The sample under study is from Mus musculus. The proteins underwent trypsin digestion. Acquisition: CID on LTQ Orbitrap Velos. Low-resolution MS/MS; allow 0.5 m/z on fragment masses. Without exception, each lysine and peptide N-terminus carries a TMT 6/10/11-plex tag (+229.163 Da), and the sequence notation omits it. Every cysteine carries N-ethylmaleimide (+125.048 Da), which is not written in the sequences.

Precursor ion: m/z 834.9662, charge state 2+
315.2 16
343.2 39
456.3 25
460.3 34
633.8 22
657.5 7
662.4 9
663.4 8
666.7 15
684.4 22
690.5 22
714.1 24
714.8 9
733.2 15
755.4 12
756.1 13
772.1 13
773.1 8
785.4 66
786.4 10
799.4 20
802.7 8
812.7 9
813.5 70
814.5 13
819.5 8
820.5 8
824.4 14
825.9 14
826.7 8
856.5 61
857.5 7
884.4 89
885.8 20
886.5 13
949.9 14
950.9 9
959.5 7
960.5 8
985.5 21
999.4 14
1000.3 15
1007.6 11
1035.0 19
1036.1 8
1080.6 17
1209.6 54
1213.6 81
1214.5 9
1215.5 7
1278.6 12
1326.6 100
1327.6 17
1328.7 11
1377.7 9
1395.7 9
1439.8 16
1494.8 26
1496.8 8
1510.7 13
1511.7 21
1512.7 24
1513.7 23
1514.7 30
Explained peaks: y4 460.3; y7 785.4; y8 856.5; y9 985.5; y10 1213.6; y11 1326.6; b1 343.2; b2 456.3; b3 684.4; b4 813.5; b5 884.4; b7 1080.6; b8 1209.6; b10 1395.7; b11 1494.8; b9-H2O 1278.6; b10-H2O 1377.7; a1 315.2; precursor-H2O++ 825.9; y7 13C 786.4; b4 13C 814.5; y8 13C 857.5; y10 13C 1214.5; y11 13C 1327.6
Sequences that fit:
1) ILCEAPVESVVR, 99%
Formula: C71[13C]4H126N17[15N]O22S
Precursor error: +3.5 ppm
Protein: Aspartate--tRNA ligase, mitochondrial (Dars2, Q8BIP0)
Position in protein: 105-116
Stretches of unproven order: P6-V7, S9-V10